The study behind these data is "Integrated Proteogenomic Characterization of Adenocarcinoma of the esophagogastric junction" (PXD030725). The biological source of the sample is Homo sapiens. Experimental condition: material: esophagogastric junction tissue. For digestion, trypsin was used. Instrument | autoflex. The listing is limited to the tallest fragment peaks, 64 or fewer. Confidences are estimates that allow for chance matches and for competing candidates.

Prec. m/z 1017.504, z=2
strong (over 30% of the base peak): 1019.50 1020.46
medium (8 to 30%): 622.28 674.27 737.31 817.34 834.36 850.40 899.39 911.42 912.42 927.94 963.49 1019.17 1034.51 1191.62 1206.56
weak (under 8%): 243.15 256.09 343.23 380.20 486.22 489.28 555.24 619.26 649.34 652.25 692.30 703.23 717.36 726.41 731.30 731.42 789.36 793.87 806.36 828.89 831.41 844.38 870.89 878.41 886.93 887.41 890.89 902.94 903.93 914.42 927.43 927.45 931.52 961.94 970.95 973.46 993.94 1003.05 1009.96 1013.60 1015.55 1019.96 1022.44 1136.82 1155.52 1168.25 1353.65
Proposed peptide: LVC[Carbamidomethyl]GDEGLGAMAEVGTIVDK
Confidence in the match: 90%
Modified residues: carbamidomethylation on C3; Calculated mass: 2032.9809 Da; Matched intensity: 8%; Cleavages seen: 7 of 19; Protein: Phosphopantothenoylcysteine decarboxylase (PPCDC, Q96CD2); Residues: 171-190
Explained peaks:
674.27  b6
731.30  b7
731.42  y7
793.87  y16-18^2
831.41  y17^2
844.38  b8
911.42  y18^2
931.52  y9